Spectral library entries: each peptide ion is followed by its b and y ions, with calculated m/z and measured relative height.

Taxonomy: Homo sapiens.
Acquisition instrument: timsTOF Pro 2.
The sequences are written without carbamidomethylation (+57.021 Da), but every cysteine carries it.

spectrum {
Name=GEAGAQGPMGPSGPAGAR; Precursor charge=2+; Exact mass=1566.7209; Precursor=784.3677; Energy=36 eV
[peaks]
246.156: 21 y2
258.108: 100 b3
386.167: 40 b5
471.267: 70 y5
514.226: 43 b6
528.289: 49 y6
571.247: 92 b7
712.374: 100 y8
769.395: 66 y9
856.362: 25 b10
997.488: 83 y11
1054.510: 66 y12
}

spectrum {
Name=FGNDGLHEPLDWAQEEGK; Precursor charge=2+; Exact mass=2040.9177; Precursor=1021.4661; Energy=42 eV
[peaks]
333.177: 58 y3
434.167: 71 b4
462.219: 94 y4
491.188: 21 b5
590.278: 46 y5
604.273: 87 b6
661.315: 21 y6
741.331: 71 b7
847.394: 100 y7
870.374: 44 b8
}

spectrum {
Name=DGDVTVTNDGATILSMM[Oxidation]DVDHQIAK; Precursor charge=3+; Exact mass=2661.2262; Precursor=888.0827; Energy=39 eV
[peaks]
288.083: 100 b3
298.679: 24 y5(2+)
331.234: 56 y3
387.151: 76 b4
459.293: 25 y4
488.199: 63 b5
587.267: 26 b6
596.352: 17 y5
645.794: 27 y11(2+)
688.315: 20 b7
702.336: 36 y12(2+)
711.378: 13 y6
758.879: 6 y13(2+)
810.447: 22 y7
873.432: 27 y16(2+)
917.385: 16 b9
925.474: 11 y8
930.945: 40 y17(2+)
987.967: 12 y18(2+)
1038.490: 51 y19(2+)
1088.025: 27 y20(2+)
1138.548: 45 y21(2+)
1166.507: 11 b22(2+)
1188.083: 13 y22(2+)
}

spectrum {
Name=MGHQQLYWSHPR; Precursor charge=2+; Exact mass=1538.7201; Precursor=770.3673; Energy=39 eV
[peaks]
272.172: 44 y2
326.128: 100 b3
409.231: 62 y3
454.187: 30 b4
496.263: 30 y4
582.245: 12 b5
682.342: 44 y5
695.329: 26 b6
845.405: 30 y6
858.393: 27 b7
958.489: 60 y7
1086.548: 29 y8
1214.607: 50 y9
}

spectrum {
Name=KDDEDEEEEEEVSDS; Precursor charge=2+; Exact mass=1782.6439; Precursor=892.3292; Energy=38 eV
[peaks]
221.077: 46 y2
308.109: 64 y3
407.177: 39 y4
603.226: 100 b5
665.262: 45 y6
861.311: 36 b7
1119.396: 13 b9
1476.550: 30 b12
}

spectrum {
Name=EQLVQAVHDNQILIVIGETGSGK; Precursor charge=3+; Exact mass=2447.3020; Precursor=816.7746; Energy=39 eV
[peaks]
258.108: 35 b2
291.166: 9 y3
348.188: 10 y4
371.193: 36 b3
424.230: 55 y9(2+)
449.235: 38 y5
480.772: 12 y10(2+)
510.759: 43 b9(2+)
567.781: 26 b10(2+)
578.278: 45 y6
598.320: 44 b5
631.810: 100 b11(2+)
635.299: 42 y7
669.357: 31 b6
688.352: 47 b12(2+)
744.894: 33 b13(2+)
748.384: 82 y8
768.425: 20 b7
772.420: 32 y15(2+)
801.436: 47 b14(2+)
840.949: 45 y16(2+)
847.452: 57 y9
905.484: 17 b8
926.002: 9 y18(2+)
960.536: 8 y10
990.031: 40 y19(2+)
1039.566: 46 y20(2+)
1073.620: 18 y11
1079.579: 42 b20(2+)
1096.108: 19 y21(2+)
1134.554: 30 b10
1186.704: 18 y12
}

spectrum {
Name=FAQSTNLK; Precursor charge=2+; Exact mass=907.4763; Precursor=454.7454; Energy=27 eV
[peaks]
219.113: 36 b2
347.171: 18 b3
374.240: 23 y3
475.287: 6 y4
562.320: 100 y5
690.378: 69 y6
761.415: 45 y7
}

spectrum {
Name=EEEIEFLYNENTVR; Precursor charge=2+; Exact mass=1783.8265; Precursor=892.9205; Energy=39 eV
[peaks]
259.092: 26 b2
274.187: 14 y2
375.235: 47 y3
388.135: 100 b3
489.278: 18 y4
501.219: 59 b4
618.321: 24 y5
630.262: 57 b5
732.363: 76 y6
777.330: 38 b6
890.414: 16 b7
895.427: 68 y7
1008.511: 37 y8
1053.478: 11 b8
1155.579: 24 y9
1284.622: 14 y10
1296.563: 4 b10
1397.706: 7 y11
1526.749: 23 y12
}

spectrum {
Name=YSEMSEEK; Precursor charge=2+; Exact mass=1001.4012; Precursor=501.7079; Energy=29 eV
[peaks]
251.103: 13 b2
276.155: 9 y2
380.145: 8 b3
405.198: 21 y3
492.230: 38 y4
511.186: 8 b4
623.271: 100 y5
752.313: 52 y6
839.345: 80 y7
}

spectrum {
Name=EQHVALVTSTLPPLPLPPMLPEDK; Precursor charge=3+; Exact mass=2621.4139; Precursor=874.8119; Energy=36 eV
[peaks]
463.736: 21 y8(2+)
488.235: 31 y4
494.236: 22 b4
533.780: 31 b10(2+)
565.273: 17 b5
568.805: 10 y10(2+)
590.322: 23 b11(2+)
625.347: 23 y11(2+)
638.848: 41 b12(2+)
678.357: 10 b6
722.399: 100 y13(2+)
743.917: 20 b14(2+)
777.425: 5 b7
778.941: 20 y14(2+)
792.443: 21 b15(2+)
926.465: 5 y8
965.505: 10 b9
1039.549: 5 y9
1066.553: 17 b10
1136.602: 6 y10
}

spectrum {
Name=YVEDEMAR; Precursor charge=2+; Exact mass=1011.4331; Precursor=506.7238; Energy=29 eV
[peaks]
246.156: 21 y2
263.139: 20 b2
377.197: 27 y3
506.239: 28 y4
621.266: 24 y5
750.309: 100 y6
849.377: 20 y7
}

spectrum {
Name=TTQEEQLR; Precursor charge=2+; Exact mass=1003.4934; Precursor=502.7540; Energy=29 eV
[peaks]
288.203: 58 y2
416.262: 19 y3
460.204: 40 b4
545.304: 64 y4
674.347: 100 y5
717.305: 16 b6
802.405: 83 y6
903.453: 22 y7
}

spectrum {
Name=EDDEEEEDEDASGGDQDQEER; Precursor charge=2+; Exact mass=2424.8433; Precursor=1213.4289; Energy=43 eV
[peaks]
304.162: 71 y2
360.104: 56 b3
433.204: 55 y3
561.263: 22 y4
618.189: 95 b5
676.290: 100 y5
747.232: 58 b6
804.348: 80 y6
876.274: 44 b7
976.397: 58 y8
1033.418: 69 y9
1120.344: 18 b9
1120.450: 47 y10
1235.371: 76 b10
}